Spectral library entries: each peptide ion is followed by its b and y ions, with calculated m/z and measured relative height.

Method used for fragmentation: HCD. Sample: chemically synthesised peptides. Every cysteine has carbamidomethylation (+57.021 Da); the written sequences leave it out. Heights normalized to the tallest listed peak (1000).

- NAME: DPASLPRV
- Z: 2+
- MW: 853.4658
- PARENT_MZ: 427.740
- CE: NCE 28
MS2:
    118.086,120 "y1"
    213.087,350 "b2"
    284.124,250 "b3"
    370.227,460 "y7^2"
    371.156,80 "b4"
    371.240,490 "y3"
    484.324,280 "y4"
    571.356,1000 "y5"
    642.393,930 "y6"

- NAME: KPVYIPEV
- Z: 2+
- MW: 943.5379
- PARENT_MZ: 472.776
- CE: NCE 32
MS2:
    118.086,290 "y1"
    226.155,60 "b2"
    247.129,30 "y2"
    325.223,120 "b3"
    344.182,240 "y3"
    457.266,10 "y4"
    488.287,180 "b4"
    601.371,1000 "b5"
    698.424,30 "b6"
    827.466,220 "b7"

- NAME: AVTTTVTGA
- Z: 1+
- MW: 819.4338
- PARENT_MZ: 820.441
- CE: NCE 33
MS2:
    171.113,556 "b2"
    248.124,556 "y3"
    272.160,1000 "b3"
    347.193,133 "y4"
    373.208,289 "b4"
    474.256,355 "b5"
    674.372,156 "b7"
    731.393,133 "b8"

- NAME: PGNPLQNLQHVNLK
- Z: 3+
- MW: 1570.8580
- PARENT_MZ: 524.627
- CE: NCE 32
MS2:
    147.113,250 "y1"
    155.081,600 "b2"
    260.197,150 "y2"
    269.124,840 "b3"
    305.687,60 "y5^2"
    366.177,260 "b4"
    374.240,300 "y3"
    426.259,50 "y7^2"
    473.308,270 "y4"
    479.261,200 "b5"
    483.280,50 "y8^2"
    547.309,140 "y9^2"
    550.286,90 "b10^2"
    599.820,20 "b11^2"
    603.851,140 "y10^2"
    607.320,170 "b6"
    610.367,510 "y5"
    652.378,1000 "y11^2"
    656.841,130 "b12^2"
    709.399,100 "y12^2"
    737.910,210 "y13^2"
    738.426,490 "y6"
    834.447,70 "b8"
    851.510,180 "y7"
    962.505,30 "b9"
    965.553,400 "y8"
    1093.611,220 "y9"
    1206.695,60 "y10"

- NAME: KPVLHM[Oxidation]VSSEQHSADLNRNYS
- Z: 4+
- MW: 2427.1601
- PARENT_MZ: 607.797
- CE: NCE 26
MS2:
    106.050,95 "y1"
    288.187,95 "b5^2"
    361.705,238 "b6^2"
    411.239,143 "b7^2"
    454.755,48 "b8^2"
    463.903,143 "b12^3"
    492.914,95 "b13^3"
    516.593,48 "b14^3"
    554.935,190 "b15^3"
    562.792,95 "b10^2"
    575.366,95 "b5"
    588.773,95 "y10^2"
    618.608,48 "y16^3"
    626.821,95 "b11^2"
    652.803,95 "y11^2"
    653.300,95 "y5"
    735.011,48 "y19^3"
    760.840,143 "y13^2"
    766.384,143 "y6"
    767.362,1000 "y20^3"
    804.356,381 "y14^2"
    853.890,286 "y15^2"
    881.411,143 "y7"
    952.448,190 "y8"
    1039.480,143 "y9"

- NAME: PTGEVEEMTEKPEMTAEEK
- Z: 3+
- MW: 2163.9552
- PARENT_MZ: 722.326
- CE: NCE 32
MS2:
    147.113,207 "y1"
    199.108,328 "b2"
    203.103,34 "y3^2"
    256.129,69 "b3"
    276.155,241 "y2"
    385.172,259 "b4"
    405.198,86 "y3"
    467.713,121 "y8^2"
    476.235,121 "y4"
    484.240,155 "b5"
    531.760,69 "y9^2"
    577.283,121 "y5"
    613.283,103 "b6"
    646.806,52 "y11^2"
    708.323,155 "y6"
    712.326,103 "y12^2"
    742.325,155 "b7"
    776.847,103 "y13^2"
    837.366,103 "y7"
    841.368,155 "y14^2"
    873.366,52 "b8"
    890.903,155 "y15^2"
    934.419,1000 "y8"
    955.424,69 "y16^2"
    983.935,310 "y17^2"
    1034.458,362 "y18^2"
    1062.514,207 "y9"
    1103.456,34 "b10"
    1191.556,103 "y10"
    1292.604,207 "y11"
    1423.644,86 "y12"
    1552.687,86 "y13"
    1681.729,52 "y14"

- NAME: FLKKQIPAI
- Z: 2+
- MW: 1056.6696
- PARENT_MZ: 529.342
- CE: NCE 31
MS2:
    132.102,150 "y1"
    203.139,90 "y2"
    261.160,200 "b2"
    300.192,1000 "y3"
    379.750,40 "b6^2"
    389.255,30 "b3"
    399.266,190 "y7^2"
    413.276,70 "y4"
    428.276,100 "b7^2"
    455.808,180 "y8^2"
    463.795,340 "b8^2"
    517.350,60 "b4"
    541.334,10 "y5"
    645.408,220 "b5"
    669.429,130 "y6"
    758.492,760 "b6"
    797.524,440 "y7"
    855.545,20 "b7"
    910.608,50 "y8"
    926.582,120 "b8"

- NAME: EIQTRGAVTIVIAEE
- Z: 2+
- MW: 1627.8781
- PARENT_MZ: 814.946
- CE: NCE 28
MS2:
    148.060,520 "y1"
    277.103,320 "y2"
    348.140,250 "y3"
    461.224,280 "y4"
    478.762,300 "b9^2"
    535.304,640 "b10^2"
    560.293,150 "y5"
    584.838,780 "b11^2"
    641.380,390 "b12^2"
    741.420,230 "b14^2"
    855.468,260 "b8"
    956.516,320 "b9"
    1069.600,620 "b10"
    1168.668,1000 "b11"
    1281.753,520 "b12"
    1352.790,400 "b13"

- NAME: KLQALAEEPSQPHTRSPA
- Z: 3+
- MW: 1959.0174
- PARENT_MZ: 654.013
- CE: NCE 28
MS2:
    187.108,231 "y2"
    242.186,103 "b2"
    274.140,51 "y3"
    334.677,77 "y6^2"
    370.245,103 "b3"
    383.204,615 "y7^2"
    430.241,51 "y4"
    441.282,77 "b4"
    447.233,51 "y8^2"
    490.749,26 "y9^2"
    531.289,231 "y5"
    539.275,539 "y10^2"
    554.366,154 "b5"
    598.320,26 "b11^2"
    603.797,103 "y11^2"
    625.403,77 "b6"
    668.318,205 "y12^2"
    703.837,231 "y13^2"
    715.375,77 "b13^2"
    754.446,205 "b7"
    760.379,205 "y14^2"
    765.400,1000 "y7"
    795.897,179 "y15^2"
    859.926,231 "y16^2"
    883.488,487 "b8"
    887.466,77 "b16^2"
    893.459,77 "y8"
    980.491,77 "y9"
    1067.573,77 "b10"
    1077.544,154 "y10"
    1195.632,103 "b11"
    1206.586,26 "y11"